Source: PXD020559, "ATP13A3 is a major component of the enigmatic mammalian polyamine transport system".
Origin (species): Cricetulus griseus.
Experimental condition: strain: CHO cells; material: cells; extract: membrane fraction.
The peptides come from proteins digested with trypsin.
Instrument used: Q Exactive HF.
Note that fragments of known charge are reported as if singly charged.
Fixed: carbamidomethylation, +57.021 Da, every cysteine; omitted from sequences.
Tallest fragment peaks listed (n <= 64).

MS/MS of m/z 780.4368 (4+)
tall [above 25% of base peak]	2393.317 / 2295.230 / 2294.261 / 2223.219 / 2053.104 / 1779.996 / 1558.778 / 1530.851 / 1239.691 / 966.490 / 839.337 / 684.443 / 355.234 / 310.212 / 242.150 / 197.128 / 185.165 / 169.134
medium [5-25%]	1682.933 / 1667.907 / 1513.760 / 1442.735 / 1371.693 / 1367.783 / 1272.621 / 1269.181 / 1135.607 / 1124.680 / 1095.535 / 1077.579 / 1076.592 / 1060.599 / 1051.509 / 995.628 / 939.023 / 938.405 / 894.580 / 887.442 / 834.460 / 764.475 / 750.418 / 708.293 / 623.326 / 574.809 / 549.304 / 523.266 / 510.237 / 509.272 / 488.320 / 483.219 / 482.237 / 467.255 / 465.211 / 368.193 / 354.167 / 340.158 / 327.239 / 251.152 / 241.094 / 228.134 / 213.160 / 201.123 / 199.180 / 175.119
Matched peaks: 175.119 -> y1, 488.320 -> y4, 684.443 -> y6, 894.580 -> y8, 995.628 -> y9, 1124.680 -> y10, 1239.691 -> y11, 1367.783 -> y12, 1530.851 -> y13, 1667.907 -> y14, 834.460 -> y14^2, 2053.104 -> y18, 1076.592 -> y19^2, 2223.219 -> y20, 2294.261 -> y21, 2393.317 -> y22, 1269.181 -> y24^2, 242.150 -> b3, 355.234 -> b4, 764.475 -> y7-NH3, 327.239 -> a4, 169.134 -> internal PV-CO, 185.165 -> internal VI-CO, 197.128 -> internal PV, 201.123 -> internal SL, 213.160 -> internal VI, 228.134 -> internal IN, 251.152 -> internal IH
Matches:
* AAVIINGSVAAVGNTIHYKDETIPPVSLLR | 0.99
Modifications: none
Chemical formula: C140H232N38O42
Theoretical neutral mass: 3117.7186 Da
Error: -0.2 ppm
Intensity explained: 57%
Bonds covered: 18 of 29
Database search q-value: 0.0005
Measured neutral mass: 3117.718 Da
Order not shown by the fragments: A1-V3, I5-N6, G7-S8, G13-I16, I23-P24, P25-V26, S27-L29